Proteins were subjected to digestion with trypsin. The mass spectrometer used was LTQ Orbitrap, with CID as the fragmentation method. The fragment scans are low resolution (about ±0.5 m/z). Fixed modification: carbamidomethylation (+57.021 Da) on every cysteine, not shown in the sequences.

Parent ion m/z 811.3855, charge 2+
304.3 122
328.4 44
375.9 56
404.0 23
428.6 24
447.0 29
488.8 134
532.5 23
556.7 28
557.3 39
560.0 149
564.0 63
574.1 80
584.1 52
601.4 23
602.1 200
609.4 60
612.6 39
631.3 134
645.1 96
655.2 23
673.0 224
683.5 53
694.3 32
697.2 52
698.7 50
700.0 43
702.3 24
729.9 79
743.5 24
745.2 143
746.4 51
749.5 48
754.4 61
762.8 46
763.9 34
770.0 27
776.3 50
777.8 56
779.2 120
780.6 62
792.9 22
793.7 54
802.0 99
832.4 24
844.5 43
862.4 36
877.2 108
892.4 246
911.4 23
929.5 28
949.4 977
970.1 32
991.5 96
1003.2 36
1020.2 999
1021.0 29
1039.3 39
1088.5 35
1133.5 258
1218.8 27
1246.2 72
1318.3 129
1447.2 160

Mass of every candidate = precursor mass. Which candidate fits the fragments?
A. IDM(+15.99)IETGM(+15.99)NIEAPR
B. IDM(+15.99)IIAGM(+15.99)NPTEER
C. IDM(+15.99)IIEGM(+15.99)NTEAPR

Answer: B
b and y ions that find a matching peak: 8 for A, 21 for B and 9 for C.

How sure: 0.99
What each peak is:
- 631.3: y5+
- 745.2: y6+
- 892.4: y7+
- 949.4: y8+
- 1020.2: y9+
- 1133.5: y10+
- 697.2: y12++
- 375.9: b3+
- 488.8: b4+
- 602.1: b5+
- 673.0: b6+
- 877.2: b8+
- 991.5: b9+
- 1088.5: b10+
- 1318.3: b12+
- 1447.2: b13+
- 1003.2: y9-NH3+
- 584.1: b5-H2O+
- 655.2: b6-H2O+
- 574.1: a5+
- 645.1: a6+
- 802.0: prec-H2O++
- 746.4: y6+ iso1
- 1021.0: y9+ iso1